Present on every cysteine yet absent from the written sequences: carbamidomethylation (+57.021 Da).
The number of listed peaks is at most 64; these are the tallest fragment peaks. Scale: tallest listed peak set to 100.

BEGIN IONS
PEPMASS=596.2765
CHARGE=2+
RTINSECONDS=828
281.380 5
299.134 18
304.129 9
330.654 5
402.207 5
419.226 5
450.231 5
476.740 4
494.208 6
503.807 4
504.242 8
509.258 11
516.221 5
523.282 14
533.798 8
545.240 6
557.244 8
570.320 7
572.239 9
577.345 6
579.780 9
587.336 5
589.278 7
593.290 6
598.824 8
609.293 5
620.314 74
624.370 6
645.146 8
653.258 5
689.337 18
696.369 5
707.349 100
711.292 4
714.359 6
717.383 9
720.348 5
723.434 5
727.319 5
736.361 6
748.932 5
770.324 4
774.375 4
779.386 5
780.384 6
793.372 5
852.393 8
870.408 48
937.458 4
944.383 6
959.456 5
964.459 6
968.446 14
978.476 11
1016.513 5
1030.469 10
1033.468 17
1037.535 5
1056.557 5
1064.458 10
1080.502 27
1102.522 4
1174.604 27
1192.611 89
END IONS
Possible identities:
1. ASYYSPYGQR [90%]
Formula: C54H74N14O17 | Monoisotopic mass: 1190.5356 Da | Mass error: +2.4 ppm | Matched intensity: 36% | Bonds covered: 4 of 9 | Observed mass: 1190.538 Da | Peptide ends: one end was not made by the enzyme | Residues the ladder does not order: A1-S2, P6-R10
Annotation:
- y5+, 620.314
- y6+, 707.349
- y7+, 870.408
- y8+, 1033.468
- b5+, 572.239
- y6-H2O+, 689.337
- y7-H2O+, 852.393
- b3-H2O+, 304.129

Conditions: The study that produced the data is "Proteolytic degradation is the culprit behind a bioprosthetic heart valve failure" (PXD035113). This sample is of Homo sapiens origin. The digestion used trypsin. Analysis was carried out on maXis.